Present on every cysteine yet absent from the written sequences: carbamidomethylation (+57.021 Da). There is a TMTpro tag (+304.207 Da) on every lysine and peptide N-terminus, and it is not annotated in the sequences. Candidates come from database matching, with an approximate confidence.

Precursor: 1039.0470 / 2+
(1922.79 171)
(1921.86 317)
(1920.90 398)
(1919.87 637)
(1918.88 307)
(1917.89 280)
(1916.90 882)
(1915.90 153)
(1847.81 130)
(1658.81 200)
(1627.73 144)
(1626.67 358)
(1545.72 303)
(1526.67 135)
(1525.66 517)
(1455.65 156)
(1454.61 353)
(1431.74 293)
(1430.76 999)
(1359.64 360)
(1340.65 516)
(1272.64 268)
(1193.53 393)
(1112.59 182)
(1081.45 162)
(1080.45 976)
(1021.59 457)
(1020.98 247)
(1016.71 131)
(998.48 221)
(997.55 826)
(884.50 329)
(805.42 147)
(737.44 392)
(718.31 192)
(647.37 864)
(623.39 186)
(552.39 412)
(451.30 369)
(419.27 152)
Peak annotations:
1430.76,y10
1080.45,b7
647.37,b3
997.55,y6
1525.66,b11
1340.65,b9
552.39,y2
1193.53,b8
737.44,y4
451.30,y1
1359.64,y9
1626.67,b12
1454.61,b10
884.50,y5
1545.72,y11
1431.74,y10 M+1
1272.64,y8
998.48,y6 M+1
1658.81,y12
718.31,b4
623.39,y3
1112.59,y7
1081.45,b7 M+1
1455.65,b10 M+1
419.27,b1
805.42,b5
1627.73,b12 M+1
1526.67,b11 M+1
Likeliest peptide: NLDASCDLFNATK (prob. 99%)
Calculated monoisotopic mass: 2076.0807 Da
Mass error: -0.6 ppm
Share of listed intensity explained: 72%
Cleavages seen: 12 of 12
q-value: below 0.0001
Protein match: Bifunctional protein (KY5_1314c, A0A291Q3Z8)
Organism: Streptomyces formicae

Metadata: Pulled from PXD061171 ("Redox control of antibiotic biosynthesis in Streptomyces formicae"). organism=Streptomyces formicae. The sample: material: whole-cell biomass; medium: SFM agar; time: 5 days growth. Protease: trypsin. The instrument was Orbitrap Eclipse, and the fragmentation method was CID. Fragments were measured at unit resolution, so match them within 0.5 m/z.